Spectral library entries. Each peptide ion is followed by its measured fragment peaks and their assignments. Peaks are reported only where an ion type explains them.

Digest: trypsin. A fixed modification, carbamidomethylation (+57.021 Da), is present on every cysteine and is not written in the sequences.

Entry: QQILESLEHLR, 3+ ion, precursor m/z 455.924
158.098	52	y1-NH3+
175.124	413	y1+
199.075	47	int ES-H2O
213.141	87	y3++
215.143	210	int LE-CO
217.084	36	int ES
223.158	114	int HL-CO
239.118	684	b2-H2O+
240.100	307	b2-NH3+
243.135	142	int LE
249.102	316	int EH-H2O
251.154	155	int HL
257.130	55	b2+
267.112	188	int EH
271.180	82	y2-NH3+
288.208	377	y2+
325.188	84	y5-H2O++
334.201	54	y5++
352.201	420	b3-H2O+
353.185	106	b3-NH3+
362.186	68	int LEH-H2O
370.203	38	b3+
377.715	81	y6++
380.195	128	int LEH
408.241	124	y3-NH3+
425.262	781	y3+
433.230	151	y7-H2O++
442.234	44	y7++
449.914	44	precursor-H2O+++
465.284	276	b4-H2O+
467.225	82	int SLEH
498.776	57	y8++
536.303	77	y4-H2O+
554.303	947	y4+
555.315	38	y9++
594.331	95	b5-H2O+
667.387	235	y5+
681.362	54	b6-H2O+
736.408	43	y6-H2O+
737.386	63	y6-NH3+
754.411	999	y6+
794.428	38	b7-H2O+
865.448	126	y7-H2O+
883.459	275	y7+
996.531	103	y8+
Assignment confidence: almost certain